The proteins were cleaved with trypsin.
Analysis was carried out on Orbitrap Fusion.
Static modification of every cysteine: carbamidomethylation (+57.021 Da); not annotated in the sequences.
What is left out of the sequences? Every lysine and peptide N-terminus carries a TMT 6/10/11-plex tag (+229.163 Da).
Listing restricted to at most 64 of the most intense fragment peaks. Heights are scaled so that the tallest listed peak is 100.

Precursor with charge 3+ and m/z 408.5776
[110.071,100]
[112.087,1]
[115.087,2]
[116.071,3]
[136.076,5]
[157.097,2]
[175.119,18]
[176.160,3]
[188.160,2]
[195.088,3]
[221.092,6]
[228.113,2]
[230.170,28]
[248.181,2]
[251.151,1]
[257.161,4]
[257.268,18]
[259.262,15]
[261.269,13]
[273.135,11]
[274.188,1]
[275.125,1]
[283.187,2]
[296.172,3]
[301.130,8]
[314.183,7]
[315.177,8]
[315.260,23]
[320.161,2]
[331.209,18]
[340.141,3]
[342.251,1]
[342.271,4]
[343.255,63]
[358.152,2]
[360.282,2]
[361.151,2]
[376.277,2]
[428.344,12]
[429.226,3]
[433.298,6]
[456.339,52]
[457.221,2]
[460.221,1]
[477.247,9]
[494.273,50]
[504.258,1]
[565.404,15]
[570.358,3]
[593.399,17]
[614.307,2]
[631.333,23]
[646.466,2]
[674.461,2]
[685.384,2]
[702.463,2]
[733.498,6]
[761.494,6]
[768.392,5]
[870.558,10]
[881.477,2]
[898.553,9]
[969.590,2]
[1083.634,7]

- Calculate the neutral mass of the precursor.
  With 1.00728 as the proton mass, (m/z − 1.00728) × 3 = 1222.711 Da.

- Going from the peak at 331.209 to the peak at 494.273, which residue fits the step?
  Spacing 163.064 -> tyrosine (Y), residue mass 163.063.

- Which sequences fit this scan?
  LLHHYGVR (confident)

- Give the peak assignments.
  m/z 110.07: immonium H
m/z 112.09: immonium R-NH3
m/z 136.08: immonium Y
m/z 157.10: int(GV)
m/z 175.12: y1
m/z 221.09: int(YG)
m/z 230.17: tag ion
m/z 251.15: int(LH)
m/z 257.16: y2-NH3
m/z 273.14: int(HY-CO)
m/z 274.19: y2
m/z 275.13: int(HH)
m/z 301.13: int(HY)
m/z 314.18: y3-NH3
m/z 315.26: a1
m/z 320.16: int(YGV)
m/z 331.21: y3
m/z 343.26: b1
m/z 358.15: int(HYG)
m/z 428.34: a2
m/z 456.34: b2
m/z 457.22: int(HYGV)
m/z 477.25: y4-NH3
m/z 494.27: y4
m/z 565.40: a3
m/z 593.40: b3
m/z 614.31: y5-NH3
m/z 631.33: y5
m/z 768.39: y6
m/z 881.48: y7

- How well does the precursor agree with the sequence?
  The calculated m/z equals 408.5785; accordingly, the error equals -2.3 ppm.

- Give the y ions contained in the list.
  y1, y2, y3, y4, y5, y6 and y7.